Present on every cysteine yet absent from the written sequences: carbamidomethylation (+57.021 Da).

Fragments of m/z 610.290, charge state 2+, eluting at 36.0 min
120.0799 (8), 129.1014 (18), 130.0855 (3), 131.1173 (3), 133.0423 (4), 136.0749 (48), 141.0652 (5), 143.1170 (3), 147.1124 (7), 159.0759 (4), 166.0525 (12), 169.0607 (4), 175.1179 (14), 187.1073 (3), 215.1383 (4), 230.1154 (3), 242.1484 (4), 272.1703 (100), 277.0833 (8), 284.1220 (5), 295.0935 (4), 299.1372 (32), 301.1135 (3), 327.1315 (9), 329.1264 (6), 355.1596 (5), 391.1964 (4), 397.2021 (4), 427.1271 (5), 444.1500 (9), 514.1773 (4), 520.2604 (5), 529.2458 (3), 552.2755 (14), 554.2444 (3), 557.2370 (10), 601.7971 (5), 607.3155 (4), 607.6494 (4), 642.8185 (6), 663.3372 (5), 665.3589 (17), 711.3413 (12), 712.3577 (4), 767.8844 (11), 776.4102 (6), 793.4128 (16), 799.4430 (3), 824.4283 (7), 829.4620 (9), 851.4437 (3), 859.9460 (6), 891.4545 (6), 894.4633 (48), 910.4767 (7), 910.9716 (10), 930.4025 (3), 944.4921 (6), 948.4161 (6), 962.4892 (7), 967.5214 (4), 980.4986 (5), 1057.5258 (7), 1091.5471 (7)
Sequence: CPADLIYDPR (very strong, 98%)
Formula: C53H82N14O17S
Theoretical neutral mass: 1218.5703 Da
Backbone bonds with an ion: 6 of 9
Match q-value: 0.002
Protein match: Chondroitin proteoglycan 1 (cpg-1, Q17802)
Measured neutral mass: 1218.565 Da
Cleavage: one end was not made by the enzyme
Order not fixed by the main ion series: C1-P2, I6-D8
Identified fragments:
| m/z | ion |
|---|---|
| 133.0423 | a1 |
| 136.0749 | imm Y |
| 175.1179 | y1 |
| 272.1703 | y2 |
| 284.1220 | int. PAD |
| 329.1264 | b3 |
| 444.1500 | b4 |
| 557.2370 | b5 |
| 663.3372 | y5 |
| 891.4545 | y7 |
| 930.4025 | b8-H2O |
| 948.4161 | b8 |
| 962.4892 | y8 |

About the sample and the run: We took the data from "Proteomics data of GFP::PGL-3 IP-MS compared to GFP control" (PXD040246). The sample was obtained from Caenorhabditis elegans. The protease used was trypsin. The instrument in this experiment was Orbitrap Exploris 480; ions were fragmented by HCD.